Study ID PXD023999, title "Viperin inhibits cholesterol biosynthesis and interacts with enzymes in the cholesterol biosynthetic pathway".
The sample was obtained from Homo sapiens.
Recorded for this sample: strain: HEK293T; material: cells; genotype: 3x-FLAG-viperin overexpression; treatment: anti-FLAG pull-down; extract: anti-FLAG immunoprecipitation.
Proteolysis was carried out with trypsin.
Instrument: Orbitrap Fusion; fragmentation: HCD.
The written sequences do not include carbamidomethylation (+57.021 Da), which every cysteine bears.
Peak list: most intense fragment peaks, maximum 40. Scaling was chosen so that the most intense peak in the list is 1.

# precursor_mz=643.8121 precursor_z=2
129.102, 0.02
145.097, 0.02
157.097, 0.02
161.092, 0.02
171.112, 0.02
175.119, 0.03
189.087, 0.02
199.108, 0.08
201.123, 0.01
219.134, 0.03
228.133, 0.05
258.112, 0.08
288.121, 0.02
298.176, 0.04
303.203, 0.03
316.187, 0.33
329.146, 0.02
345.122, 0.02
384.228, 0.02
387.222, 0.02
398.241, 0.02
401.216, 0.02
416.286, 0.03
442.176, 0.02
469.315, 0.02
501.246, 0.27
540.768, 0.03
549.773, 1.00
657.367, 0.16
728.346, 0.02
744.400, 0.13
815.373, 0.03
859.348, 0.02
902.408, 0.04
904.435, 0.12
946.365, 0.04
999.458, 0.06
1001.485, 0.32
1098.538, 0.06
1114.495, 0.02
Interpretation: TSPPCSPANLSR (0.99)
Elemental formula: C52H87N17O19S
Monoisotopic mass: 1285.6085 Da
Mass error: +0.9 ppm
Cleavages seen: 6 of 11
Protein match: Choline-phosphate cytidylyltransferase A (PCYT1A, P49585)
Protein positions: 342-353
Measured neutral mass: 1285.610 Da
Peaks accounted for:
549.773 y10 2+
1001.485 y9
501.246 y9 2+
657.367 y6
744.400 y7
904.435 y8
1098.538 y10
228.133 int. NL
175.119 y1
540.768 y10-H2O 2+
442.176 int. SPPC
345.122 int. PCS
189.087 b2
161.092 a2
201.123 int. LS